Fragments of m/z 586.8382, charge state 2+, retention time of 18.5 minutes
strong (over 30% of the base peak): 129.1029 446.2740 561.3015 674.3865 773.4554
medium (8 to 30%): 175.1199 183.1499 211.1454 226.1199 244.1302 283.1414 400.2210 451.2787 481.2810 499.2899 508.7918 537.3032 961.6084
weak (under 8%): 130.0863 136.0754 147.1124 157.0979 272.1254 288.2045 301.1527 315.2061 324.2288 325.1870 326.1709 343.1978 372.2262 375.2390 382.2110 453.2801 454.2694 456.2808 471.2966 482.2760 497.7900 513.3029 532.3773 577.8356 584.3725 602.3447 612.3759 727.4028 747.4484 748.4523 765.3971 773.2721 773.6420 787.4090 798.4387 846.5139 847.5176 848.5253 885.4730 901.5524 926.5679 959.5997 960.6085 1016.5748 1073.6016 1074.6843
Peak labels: 175.12 = y1 +R | 288.20 = y2 +L | 375.24 = y3 +S | 446.27 = y4 +A | 561.30 = y5 +D | 674.39 = y6 +L | 773.46 = y7 +V | 901.55 = y8 +K | 451.28 = y8^2 | 1016.57 = y9 +D | 508.79 = y9^2 | 1073.60 = y10 +G | 537.30 = y10^2 | 157.10 = b2 +VG | 272.13 = b3 +D | 400.22 = b4 +K | 499.29 = b5 +V | 612.38 = b6 +L | 727.40 = b7 +D | 798.44 = b8 +A | 885.47 = b9 +S | 382.21 = b4-H2O | 481.28 = b5-H2O | 129.10 = a2 | 244.13 = a3 | 372.23 = a4 | 471.30 = a5 | 577.84 = precursor-H2O^2 | 301.15 = int. GDK | 343.20 = int. DKV | 456.28 = int. DKVL
Best candidate: VGDKVLDASLR
Assignment confidence: 0.99
Alternatives: -
PTMs: none; Elemental formula: C50H89N15O17; Precursor error: +4.9 ppm; Precursor neutral mass: 1171.662 Da

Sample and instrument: Sample conditions: material: cells; genotype: wild type; treatment: electron donor: methanol; dose: 20 mM; medium: sulfate basal medium with cobalt and vitamin B12; time: mid-exponential phase. Digestion of the proteins employed trypsin. The measurements used Orbitrap Exploris 480 as the mass spectrometer and HCD for fragmentation.